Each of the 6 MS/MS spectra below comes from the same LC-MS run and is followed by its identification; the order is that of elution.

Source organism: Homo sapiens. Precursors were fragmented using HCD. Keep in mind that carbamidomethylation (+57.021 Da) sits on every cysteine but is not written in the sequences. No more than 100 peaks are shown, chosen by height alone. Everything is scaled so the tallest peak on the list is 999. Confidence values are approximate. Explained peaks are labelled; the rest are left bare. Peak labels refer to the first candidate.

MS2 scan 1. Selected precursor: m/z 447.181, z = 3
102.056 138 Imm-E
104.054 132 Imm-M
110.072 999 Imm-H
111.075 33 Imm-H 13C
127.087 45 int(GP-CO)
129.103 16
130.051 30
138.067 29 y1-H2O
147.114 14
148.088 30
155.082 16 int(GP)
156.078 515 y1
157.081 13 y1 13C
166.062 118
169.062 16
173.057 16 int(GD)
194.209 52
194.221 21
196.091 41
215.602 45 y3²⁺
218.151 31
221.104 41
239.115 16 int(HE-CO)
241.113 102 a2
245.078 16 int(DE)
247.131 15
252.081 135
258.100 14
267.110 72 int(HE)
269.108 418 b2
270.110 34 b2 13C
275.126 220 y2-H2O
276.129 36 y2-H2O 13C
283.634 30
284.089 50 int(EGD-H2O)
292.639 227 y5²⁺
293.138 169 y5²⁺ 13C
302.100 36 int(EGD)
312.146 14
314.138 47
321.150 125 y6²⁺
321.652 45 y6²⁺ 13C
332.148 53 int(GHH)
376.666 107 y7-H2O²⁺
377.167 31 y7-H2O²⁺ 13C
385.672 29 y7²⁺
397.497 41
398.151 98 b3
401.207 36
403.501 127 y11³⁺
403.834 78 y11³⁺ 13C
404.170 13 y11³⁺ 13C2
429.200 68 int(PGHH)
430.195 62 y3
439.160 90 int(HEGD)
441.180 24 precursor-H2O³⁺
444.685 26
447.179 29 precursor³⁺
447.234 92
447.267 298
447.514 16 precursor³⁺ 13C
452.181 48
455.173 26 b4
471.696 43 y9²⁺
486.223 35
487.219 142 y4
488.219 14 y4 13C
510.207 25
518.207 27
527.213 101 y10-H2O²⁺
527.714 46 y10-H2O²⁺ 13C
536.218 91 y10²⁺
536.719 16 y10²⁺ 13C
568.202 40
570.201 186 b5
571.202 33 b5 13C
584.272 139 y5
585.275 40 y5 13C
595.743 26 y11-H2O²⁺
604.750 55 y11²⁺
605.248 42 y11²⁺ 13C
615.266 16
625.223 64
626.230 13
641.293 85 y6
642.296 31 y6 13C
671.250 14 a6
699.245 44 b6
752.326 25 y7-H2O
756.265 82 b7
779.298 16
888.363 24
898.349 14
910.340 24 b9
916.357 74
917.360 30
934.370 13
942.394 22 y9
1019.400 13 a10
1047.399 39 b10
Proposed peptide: MHEGDEGPGHHH
How sure: high, 99%
Modifications: none
Intensity explained: 78%
Backbone bonds with an ion: 11 of 11
Source protein: Protein S100-A9 (S100A9, P06702)
Protein's organism: Homo sapiens
Neutral mass: 1338.521 Da

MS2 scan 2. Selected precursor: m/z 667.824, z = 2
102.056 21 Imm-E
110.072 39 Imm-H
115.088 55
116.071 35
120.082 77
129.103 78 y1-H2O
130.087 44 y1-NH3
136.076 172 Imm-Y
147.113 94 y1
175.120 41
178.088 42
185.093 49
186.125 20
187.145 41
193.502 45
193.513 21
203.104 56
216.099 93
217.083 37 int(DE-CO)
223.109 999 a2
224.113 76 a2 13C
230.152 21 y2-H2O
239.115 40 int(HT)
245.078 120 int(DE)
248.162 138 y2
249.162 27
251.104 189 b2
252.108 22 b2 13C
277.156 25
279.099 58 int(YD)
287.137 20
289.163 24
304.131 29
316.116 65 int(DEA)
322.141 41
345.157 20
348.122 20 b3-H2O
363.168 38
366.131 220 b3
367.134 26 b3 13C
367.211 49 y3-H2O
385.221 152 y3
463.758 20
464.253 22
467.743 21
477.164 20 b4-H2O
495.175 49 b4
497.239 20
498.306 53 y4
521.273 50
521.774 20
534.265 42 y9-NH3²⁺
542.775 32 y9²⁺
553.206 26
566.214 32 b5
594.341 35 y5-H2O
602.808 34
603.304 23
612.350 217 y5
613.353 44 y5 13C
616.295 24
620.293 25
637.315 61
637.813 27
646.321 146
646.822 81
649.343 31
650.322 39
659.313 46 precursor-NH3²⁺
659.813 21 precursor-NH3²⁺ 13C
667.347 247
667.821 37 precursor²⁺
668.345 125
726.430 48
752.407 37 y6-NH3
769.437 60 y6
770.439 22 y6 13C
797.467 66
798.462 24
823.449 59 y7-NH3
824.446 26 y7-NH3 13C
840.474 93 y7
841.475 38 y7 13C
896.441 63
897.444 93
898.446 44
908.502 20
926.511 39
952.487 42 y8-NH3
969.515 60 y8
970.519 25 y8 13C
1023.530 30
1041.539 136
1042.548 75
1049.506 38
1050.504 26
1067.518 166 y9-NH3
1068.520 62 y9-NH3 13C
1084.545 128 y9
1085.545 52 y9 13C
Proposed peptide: SYDEAR(+0.98)NLHTK
How sure: fairly high, 95%
Modifications: citrullination on R6
Intensity explained: 62%
Backbone bonds with an ion: 9 of 10
Source protein: Spectrin beta chain, non-erythrocytic 2 (SPTBN2, O15020)
Protein's organism: Homo sapiens
Neutral mass: 1333.633 Da

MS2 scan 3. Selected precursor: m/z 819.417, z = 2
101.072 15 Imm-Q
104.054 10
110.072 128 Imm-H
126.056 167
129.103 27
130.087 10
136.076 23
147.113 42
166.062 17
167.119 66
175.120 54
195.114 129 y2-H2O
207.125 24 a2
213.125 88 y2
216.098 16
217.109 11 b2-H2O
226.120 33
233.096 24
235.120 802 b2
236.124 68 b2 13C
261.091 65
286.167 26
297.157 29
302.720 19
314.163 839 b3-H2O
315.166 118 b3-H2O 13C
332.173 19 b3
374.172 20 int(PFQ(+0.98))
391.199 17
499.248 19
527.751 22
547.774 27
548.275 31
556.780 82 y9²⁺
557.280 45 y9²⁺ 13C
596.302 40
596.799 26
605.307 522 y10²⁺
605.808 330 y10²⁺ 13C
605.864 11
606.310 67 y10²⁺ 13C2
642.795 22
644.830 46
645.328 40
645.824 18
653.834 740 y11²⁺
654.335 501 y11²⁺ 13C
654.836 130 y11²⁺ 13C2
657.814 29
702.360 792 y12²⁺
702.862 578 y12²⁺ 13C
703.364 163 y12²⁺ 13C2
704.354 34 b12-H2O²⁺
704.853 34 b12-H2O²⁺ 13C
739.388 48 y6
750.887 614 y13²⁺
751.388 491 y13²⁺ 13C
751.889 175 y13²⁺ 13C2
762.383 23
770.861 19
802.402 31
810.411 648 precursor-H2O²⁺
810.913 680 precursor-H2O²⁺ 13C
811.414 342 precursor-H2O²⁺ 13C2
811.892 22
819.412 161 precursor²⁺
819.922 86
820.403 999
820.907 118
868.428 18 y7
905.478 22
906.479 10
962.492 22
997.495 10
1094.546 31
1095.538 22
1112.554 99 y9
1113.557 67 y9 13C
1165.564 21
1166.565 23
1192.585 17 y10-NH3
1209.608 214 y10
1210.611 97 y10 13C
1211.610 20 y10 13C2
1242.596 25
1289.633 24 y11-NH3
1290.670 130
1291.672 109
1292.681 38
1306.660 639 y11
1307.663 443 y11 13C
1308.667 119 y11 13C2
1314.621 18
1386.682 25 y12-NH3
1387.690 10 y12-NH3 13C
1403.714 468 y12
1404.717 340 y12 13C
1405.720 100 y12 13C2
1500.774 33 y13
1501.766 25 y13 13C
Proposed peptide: HPPPPPFQ(+0.98)NQQRPP
How sure: fairly high, 95%
Modifications: deamidation on Q8
Intensity explained: 82%
Backbone bonds with an ion: 8 of 13
Source protein: Proline-rich protein 4 (PRR4, Q16378)
Protein's organism: Homo sapiens
Neutral mass: 1636.819 Da

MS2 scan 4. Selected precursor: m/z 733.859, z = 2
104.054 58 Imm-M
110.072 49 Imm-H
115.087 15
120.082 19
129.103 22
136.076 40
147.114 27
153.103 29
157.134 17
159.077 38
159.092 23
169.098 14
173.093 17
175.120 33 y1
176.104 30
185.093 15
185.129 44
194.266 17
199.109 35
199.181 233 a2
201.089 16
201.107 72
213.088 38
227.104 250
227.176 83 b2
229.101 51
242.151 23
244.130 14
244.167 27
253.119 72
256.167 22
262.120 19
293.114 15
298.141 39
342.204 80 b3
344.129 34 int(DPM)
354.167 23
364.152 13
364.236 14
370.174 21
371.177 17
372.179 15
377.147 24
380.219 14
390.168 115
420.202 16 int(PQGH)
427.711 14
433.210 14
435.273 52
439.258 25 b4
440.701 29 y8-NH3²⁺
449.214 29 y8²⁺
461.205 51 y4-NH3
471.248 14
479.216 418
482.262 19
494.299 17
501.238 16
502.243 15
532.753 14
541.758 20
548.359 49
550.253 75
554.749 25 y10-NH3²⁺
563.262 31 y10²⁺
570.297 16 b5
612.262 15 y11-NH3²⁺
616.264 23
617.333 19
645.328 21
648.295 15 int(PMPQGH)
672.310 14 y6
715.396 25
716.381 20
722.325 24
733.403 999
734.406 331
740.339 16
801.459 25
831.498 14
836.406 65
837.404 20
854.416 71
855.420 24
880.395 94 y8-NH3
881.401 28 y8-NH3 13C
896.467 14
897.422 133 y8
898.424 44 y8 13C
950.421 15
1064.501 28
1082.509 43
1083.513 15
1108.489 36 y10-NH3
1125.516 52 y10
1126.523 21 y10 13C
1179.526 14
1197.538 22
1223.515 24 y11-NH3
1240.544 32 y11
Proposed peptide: LIDPMPQGHSSQ(+0.98)R
How sure: fairly high, 95%
Modifications: deamidation on Q12
Intensity explained: 25%
Backbone bonds with an ion: 6 of 12
Source protein: Alpha-2-macroglobulin-like protein 1 (A2ML1, A8K2U0)
Protein's organism: Homo sapiens
Neutral mass: 1465.703 Da

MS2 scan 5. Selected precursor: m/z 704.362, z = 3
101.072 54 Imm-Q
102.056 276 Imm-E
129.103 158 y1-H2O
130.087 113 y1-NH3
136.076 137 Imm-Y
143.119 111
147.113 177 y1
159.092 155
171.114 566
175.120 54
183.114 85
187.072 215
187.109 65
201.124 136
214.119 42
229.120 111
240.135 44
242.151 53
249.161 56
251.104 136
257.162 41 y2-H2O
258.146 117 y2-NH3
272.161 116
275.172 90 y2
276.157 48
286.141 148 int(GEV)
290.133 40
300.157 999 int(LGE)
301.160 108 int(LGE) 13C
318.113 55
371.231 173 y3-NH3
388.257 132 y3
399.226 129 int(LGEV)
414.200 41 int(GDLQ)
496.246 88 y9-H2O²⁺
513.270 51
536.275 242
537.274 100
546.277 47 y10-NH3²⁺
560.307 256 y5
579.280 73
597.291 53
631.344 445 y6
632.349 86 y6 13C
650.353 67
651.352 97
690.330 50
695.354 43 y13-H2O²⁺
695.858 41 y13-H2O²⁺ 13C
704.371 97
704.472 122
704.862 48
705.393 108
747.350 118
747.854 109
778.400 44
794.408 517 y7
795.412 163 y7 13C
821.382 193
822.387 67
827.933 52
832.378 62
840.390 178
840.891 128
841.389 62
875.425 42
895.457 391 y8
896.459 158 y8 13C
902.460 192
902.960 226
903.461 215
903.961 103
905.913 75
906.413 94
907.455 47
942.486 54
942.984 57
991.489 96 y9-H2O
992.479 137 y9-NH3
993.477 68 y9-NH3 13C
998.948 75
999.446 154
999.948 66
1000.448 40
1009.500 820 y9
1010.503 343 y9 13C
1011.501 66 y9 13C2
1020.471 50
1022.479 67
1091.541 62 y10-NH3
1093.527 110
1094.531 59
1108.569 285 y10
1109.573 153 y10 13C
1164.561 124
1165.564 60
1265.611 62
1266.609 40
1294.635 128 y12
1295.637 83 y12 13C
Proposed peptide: ALFQ(+0.98)DKLGEVNTYAGDLQK
How sure: fairly high, 95%
Modifications: deamidation on Q4
Intensity explained: 54%
Backbone bonds with an ion: 10 of 18
Source protein: Apolipoprotein A-IV (APOA4, P06727)
Protein's organism: Homo sapiens
Neutral mass: 2110.064 Da

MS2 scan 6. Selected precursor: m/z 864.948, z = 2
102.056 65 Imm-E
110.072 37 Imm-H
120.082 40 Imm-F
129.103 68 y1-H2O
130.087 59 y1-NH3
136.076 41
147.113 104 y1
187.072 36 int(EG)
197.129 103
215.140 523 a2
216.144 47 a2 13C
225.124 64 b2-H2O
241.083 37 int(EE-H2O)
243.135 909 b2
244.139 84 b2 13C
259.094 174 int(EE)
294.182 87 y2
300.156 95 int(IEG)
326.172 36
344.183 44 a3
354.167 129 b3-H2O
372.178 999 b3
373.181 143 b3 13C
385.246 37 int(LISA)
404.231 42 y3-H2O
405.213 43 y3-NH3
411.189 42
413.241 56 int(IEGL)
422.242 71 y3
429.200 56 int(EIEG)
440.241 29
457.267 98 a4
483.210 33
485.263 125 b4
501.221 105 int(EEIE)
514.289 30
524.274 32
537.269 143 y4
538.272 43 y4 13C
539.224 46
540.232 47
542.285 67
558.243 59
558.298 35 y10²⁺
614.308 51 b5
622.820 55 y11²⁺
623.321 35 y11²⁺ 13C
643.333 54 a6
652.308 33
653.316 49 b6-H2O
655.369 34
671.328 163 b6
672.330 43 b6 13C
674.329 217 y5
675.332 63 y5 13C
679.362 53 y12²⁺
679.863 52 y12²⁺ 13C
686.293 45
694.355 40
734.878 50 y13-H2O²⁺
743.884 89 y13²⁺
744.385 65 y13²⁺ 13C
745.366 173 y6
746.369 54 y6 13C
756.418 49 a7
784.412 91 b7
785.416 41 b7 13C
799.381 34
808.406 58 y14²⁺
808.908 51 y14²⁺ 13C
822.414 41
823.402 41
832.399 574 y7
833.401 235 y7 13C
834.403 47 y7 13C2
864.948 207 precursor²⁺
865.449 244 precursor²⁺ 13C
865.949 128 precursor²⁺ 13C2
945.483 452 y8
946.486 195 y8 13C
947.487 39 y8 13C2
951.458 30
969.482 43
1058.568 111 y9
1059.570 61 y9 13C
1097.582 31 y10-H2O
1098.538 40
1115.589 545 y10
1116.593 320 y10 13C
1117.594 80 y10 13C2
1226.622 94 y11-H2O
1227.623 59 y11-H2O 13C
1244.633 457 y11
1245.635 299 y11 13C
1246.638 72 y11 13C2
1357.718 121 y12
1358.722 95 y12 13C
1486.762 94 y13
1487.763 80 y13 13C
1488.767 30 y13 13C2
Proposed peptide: IEEIEGLISAHDQFK
How sure: high, 99%
Modifications: none
Intensity explained: 92%
Backbone bonds with an ion: 14 of 14
Source protein: Alpha-actinin-4 (ACTN4, O43707)
Protein's organism: Homo sapiens
Neutral mass: 1727.881 Da